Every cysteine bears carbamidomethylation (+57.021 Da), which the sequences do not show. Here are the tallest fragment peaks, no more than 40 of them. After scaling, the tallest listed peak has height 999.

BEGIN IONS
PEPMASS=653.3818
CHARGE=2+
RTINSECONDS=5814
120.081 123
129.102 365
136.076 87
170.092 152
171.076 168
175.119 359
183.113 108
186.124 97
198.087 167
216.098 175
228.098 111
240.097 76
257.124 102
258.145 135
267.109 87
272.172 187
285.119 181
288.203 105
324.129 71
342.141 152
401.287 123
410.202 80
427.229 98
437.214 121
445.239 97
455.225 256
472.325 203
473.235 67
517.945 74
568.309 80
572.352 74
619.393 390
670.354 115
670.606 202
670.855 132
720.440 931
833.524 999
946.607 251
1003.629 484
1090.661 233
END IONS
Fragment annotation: 175.119 (y1 +R) | 288.203 (y2 +L) | 401.287 (y3 +L) | 472.325 (y4 +A) | 619.393 (y5 +F) | 720.440 (y6 +T) | 833.524 (y7 +L) | 946.607 (y8 +L) | 1003.629 (y9 +G) | 1090.661 (y10 +S) | 216.098 (b3 +GGT) | 473.235 (b6 +SGL) | 198.087 (b3-H2O) | 285.119 (b4-H2O) | 342.141 (b5-H2O) | 455.225 (b6-H2O) | 568.309 (b7-H2O) | 445.239 (a6) | 258.145 (SGL internal) | 120.081 (imm(F))
Shortlist:
1. GGTSGLLTFALLR	0.99
Molecular formula: C59H100N16O17; Precursor error: +2.9 ppm; Share of listed intensity explained: 69%; Cleavages seen: 10 of 12; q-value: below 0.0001; Protein match: Lipoprotein (MXAN_1162, Q1DD51); Taxon: Myxococcus xanthus; Observed mass: 1304.749 Da; Order taken from the database: G1-T3

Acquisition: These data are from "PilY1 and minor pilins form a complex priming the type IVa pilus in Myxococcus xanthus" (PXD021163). Organism(s): Myxococcus xanthus DK 1622. Sample conditions: strain: DK1622 derivative. Digest: trypsin. The measurements were made on Q Exactive.